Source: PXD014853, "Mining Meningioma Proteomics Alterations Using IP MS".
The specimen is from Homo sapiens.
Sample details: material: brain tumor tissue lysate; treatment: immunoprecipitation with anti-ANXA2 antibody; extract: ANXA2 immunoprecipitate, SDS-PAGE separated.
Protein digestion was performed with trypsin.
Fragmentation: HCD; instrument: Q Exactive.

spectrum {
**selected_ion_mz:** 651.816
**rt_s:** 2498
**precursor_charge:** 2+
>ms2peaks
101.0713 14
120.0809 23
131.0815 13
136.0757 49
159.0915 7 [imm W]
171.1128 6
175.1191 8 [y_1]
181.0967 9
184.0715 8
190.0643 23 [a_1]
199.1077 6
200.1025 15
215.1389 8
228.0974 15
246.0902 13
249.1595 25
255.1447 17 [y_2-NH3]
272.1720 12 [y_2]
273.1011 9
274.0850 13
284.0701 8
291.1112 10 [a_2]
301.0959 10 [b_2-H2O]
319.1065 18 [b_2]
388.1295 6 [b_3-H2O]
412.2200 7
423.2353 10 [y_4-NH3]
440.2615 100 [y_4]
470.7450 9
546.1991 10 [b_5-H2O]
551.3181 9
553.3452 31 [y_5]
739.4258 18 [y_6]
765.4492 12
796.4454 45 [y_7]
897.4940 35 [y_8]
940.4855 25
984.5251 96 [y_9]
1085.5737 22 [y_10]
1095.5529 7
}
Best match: (+57.02)-C(+57.02)TSTGWIPAPR (90%)
Modifications: carbamidomethylation on the N-terminus and carbamidomethylation on C1 | Formula: C56H87N17O17S | Share of listed intensity explained: 61% | Bonds covered: 9 of 10 | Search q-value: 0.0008 | From protein: Complement factor H (CFH, P08603) | Location: 309-319 | Taxon: Homo sapiens | Order not shown by the fragments: P8-A9